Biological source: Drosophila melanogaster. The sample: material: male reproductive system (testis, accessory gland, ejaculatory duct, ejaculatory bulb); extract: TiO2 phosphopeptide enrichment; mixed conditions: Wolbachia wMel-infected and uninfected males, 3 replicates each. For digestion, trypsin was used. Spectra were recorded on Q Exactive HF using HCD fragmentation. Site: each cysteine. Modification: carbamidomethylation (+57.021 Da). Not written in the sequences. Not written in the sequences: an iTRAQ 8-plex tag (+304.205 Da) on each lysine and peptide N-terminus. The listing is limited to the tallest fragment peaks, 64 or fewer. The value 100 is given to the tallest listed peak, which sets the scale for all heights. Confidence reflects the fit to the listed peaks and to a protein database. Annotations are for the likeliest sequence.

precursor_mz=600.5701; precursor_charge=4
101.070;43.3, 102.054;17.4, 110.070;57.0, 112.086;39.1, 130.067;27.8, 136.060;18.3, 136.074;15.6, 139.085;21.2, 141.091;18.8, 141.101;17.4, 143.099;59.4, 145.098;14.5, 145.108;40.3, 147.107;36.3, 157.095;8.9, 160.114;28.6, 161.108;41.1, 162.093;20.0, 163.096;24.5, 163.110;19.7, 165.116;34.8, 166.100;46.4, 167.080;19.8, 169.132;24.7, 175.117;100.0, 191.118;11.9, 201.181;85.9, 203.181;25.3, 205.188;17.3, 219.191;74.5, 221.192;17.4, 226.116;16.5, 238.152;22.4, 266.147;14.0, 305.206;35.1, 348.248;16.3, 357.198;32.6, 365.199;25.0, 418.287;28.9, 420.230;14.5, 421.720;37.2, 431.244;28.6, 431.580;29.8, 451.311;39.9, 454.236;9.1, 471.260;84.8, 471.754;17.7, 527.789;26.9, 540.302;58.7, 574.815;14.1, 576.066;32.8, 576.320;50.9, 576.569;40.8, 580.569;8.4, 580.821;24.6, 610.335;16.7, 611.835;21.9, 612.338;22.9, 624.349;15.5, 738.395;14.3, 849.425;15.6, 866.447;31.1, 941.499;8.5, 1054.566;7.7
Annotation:
101.070  imm(Q)
102.054  imm(E)
110.070  imm(H)
112.086  imm(R-NH3)
175.117  y1
305.206  cleaved tag
357.198  b3++
421.720  b4++
454.236  y4-NH3
471.260  y4
527.789  b6++
540.302  y9++
574.815  y10-H3PO4++
576.066  prec-H3PO4++++
576.320  prec-H3PO4++++ isotope
576.569  prec-H3PO4++++ 2nd isotope
610.335  y5-NH3
611.835  b8-H3PO4++
612.338  b8-H3PO4++ isotope
624.349  y11-H3PO4++
738.395  y6-NH3
866.447  y7-NH3
941.499  b5
1054.566  b6
Matches: {"HRDEVLVS(ph)PVQQRPQAR": "99%"}
Mods: phosphorylation on S8
Calculated monoisotopic mass: 2398.2537 Da
Share of listed intensity explained: 43%
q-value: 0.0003
Protein match: Boundary element associated factor (BEAF-32, Q94513)
Location: 57-73
Organism: Drosophila melanogaster
Observed mass: 2398.251 Da